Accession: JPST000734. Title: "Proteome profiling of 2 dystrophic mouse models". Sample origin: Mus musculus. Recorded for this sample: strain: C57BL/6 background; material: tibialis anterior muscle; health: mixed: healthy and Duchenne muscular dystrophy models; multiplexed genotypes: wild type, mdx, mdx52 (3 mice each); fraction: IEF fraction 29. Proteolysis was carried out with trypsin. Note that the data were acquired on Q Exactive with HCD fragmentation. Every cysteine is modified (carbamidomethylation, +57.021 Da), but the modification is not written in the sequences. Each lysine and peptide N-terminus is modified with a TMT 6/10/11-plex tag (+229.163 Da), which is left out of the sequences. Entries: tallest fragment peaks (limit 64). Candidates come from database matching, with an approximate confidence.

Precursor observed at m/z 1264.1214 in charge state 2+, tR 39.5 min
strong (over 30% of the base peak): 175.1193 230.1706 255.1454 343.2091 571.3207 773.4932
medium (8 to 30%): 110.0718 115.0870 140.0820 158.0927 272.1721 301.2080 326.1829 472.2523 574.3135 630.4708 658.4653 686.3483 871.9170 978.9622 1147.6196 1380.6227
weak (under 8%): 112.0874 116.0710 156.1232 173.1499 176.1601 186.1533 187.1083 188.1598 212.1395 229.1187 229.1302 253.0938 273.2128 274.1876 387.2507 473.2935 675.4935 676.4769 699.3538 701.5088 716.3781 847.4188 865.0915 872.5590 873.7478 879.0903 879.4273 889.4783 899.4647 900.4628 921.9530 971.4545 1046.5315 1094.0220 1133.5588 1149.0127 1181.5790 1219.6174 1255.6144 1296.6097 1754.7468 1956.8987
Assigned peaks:
- y1, 175.1193
- y2, 272.1721
- y3, 343.2091
- y4, 472.2523
- y5, 571.3207
- y6, 686.3483
- y8, 899.4647
- y9, 1046.5315
- y10, 1133.5588
- y12, 1380.6227
- y15, 1754.7468
- b1, 301.2080
- b2, 658.4653
- b3, 773.4932
- b4, 872.5590
- b6, 1147.6196
- b11(2+), 871.9170
- b13(2+), 978.9622
- y1-17, 158.0927
- y2-17, 255.1454
- y3-17, 326.1829
- a1, 273.2128
- a2, 630.4708
- p-17(2+), 1255.6144
- internal VE, 229.1187
- internal KD, 473.2935
- R-17 immonium, 112.0874
- cleaved tag, 230.1706
- y8 13C, 900.4628
ID: AKDVCDSCSFNVDVEAPR (prob. 99%)
Modifications: only the fixed ones | Monoisotopic mass: 2526.2249 Da | Intensity explained: 76% | Bonds covered: 15 of 17 | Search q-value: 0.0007 | Protein match: Myosin-binding protein C, fast-type (Mybpc2, Q5XKE0) | Protein positions: 136-153 | Taxon: Mus musculus | Measured neutral mass: 2526.228 Da | Order not shown by the fragments: C5-D6, S7-C8